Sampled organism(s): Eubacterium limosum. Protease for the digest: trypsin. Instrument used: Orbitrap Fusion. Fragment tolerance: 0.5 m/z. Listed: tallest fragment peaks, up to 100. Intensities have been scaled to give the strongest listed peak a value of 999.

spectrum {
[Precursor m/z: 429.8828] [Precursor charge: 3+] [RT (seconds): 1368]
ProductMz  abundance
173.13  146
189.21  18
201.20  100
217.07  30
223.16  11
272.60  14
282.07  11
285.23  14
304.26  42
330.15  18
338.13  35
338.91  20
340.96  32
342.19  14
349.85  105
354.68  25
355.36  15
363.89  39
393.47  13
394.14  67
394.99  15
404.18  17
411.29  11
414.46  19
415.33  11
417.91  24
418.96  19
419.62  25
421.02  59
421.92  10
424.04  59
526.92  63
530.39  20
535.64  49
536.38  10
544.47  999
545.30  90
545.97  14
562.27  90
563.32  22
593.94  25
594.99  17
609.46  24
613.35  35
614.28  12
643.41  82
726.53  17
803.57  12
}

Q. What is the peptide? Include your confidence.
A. TVFHGAIEEER
Confidence: 99%
Other contenders: none close

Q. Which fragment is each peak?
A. y9++ = 544.47 | a2+ = 173.13 | b2+ = 201.20 | y4+ = 562.27 | precursor-H2O+++ = 424.04 | y2+ = 304.26 | b7++ = 363.89 | y5++ = 338.13 | b6+ = 613.35 | y10++ = 593.94 | y4+ isotope = 563.32 | b6+ isotope = 614.28

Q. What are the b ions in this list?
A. b2, b6 and b7.

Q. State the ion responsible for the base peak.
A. The peak at m/z 544.47 belongs to y9++, i.e. the last 9 residues (FHGAIEEER), charge 2+.

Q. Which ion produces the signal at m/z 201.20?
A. The ion observed at m/z 201.20 is b2+. It represents the first 2 residues (TV), charge 1+.